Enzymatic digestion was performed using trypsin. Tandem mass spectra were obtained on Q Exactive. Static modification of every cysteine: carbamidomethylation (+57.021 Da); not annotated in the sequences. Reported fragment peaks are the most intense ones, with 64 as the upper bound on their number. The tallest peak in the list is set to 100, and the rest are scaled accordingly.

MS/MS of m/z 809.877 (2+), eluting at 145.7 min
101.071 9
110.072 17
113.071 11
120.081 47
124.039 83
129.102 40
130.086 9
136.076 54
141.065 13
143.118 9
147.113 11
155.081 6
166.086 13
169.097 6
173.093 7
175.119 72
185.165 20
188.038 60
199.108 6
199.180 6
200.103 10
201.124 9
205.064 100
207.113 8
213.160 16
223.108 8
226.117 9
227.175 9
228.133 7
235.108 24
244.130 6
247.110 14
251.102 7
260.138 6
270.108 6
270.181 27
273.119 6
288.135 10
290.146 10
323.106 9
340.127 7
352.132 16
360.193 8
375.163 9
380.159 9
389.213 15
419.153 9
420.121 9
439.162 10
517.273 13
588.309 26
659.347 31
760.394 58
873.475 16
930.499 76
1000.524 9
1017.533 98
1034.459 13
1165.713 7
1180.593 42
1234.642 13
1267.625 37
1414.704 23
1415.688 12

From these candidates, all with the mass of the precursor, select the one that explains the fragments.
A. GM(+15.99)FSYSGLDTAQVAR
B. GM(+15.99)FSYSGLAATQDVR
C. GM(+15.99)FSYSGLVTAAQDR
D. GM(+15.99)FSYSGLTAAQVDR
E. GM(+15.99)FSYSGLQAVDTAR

D (GM(+15.99)FSYSGLTAAQVDR).

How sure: high, 99%
Annotation: 101.07 [immonium Q], 120.08 [immonium F], 136.08 [immonium Y], 141.07 [b2-CH4SO], 155.08 [internal TA-H2O], 173.09 [internal TA], 175.12 [y1], 200.10 [internal AQ], 205.06 [b2], 207.11 [internal FS-CO], 223.11 [internal SY-CO], 226.12 [internal TAA-H2O], 228.13 [internal QV], 235.11 [internal FS], 244.13 [internal TAA], 251.10 [internal SY], 273.12 [y2-NH3], 288.14 [b3-CH4SO], 290.15 [y2], 352.13 [b3], 375.16 [b4-CH4SO], 389.21 [y3], 439.16 [b4], 517.27 [y4], 588.31 [y5], 659.35 [y6], 760.39 [y7], 873.48 [y8], 930.50 [y9], 1017.53 [y10], 1180.59 [y11], 1267.63 [y12], 1414.70 [y13]